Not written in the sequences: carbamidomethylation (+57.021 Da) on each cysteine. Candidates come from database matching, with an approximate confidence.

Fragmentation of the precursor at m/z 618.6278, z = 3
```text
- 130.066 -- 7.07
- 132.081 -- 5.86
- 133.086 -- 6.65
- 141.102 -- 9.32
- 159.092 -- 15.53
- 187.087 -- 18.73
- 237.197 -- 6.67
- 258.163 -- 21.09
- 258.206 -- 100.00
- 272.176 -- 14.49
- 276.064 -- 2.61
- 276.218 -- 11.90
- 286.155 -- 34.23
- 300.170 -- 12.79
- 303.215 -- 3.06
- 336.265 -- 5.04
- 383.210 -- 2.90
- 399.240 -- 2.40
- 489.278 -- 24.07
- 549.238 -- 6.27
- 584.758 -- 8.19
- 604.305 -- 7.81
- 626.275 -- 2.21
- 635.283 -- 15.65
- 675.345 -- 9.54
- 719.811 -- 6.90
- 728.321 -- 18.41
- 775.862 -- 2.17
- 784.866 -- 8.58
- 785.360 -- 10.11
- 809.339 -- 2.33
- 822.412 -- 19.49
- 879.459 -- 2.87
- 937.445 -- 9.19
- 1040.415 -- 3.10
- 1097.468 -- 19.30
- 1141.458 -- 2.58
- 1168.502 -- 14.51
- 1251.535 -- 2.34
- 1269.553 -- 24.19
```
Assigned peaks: immonium W at 159.092, a2 at 258.163, internal-WL-CO at 272.176, internal-CD at 276.064, b2 at 286.155, internal-WL at 300.170, y2 at 303.215, b3 at 399.240, y4 at 489.278, y9++ at 549.238, y10++ at 584.758, y5 at 604.305, y11-H2O++ at 626.275, y11++ at 635.283, y6 at 675.345, y12-NH3++ at 719.811, y12++ at 728.321, y13-H2O++ at 775.862, y13++ at 784.866, y7 at 822.412, y8 at 937.445, y9 at 1097.468, y10 at 1168.502, y11-H2O at 1251.535, y11 at 1269.553
Rank 1: VWLWTACDFADGERK
Conf.: near certain
PTMs: only the fixed ones
Formula: C84H120N22O24S
Theoretical neutral mass: 1852.8567 Da
Precursor error: +2.6 ppm
Explained intensity: 61%
Backbone bonds with an ion: 11 of 14
Protein's organism: Homo sapiens
Precursor neutral mass: 1852.862 Da

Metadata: Species of origin: Homo sapiens. Sample conditions: strain: U2OS; treatment: hydroxyurea; time: 2 h; extract: His10-SUMO-2 conjugate purification (denaturing). Digest: trypsin. The data were collected using HCD fragmentation.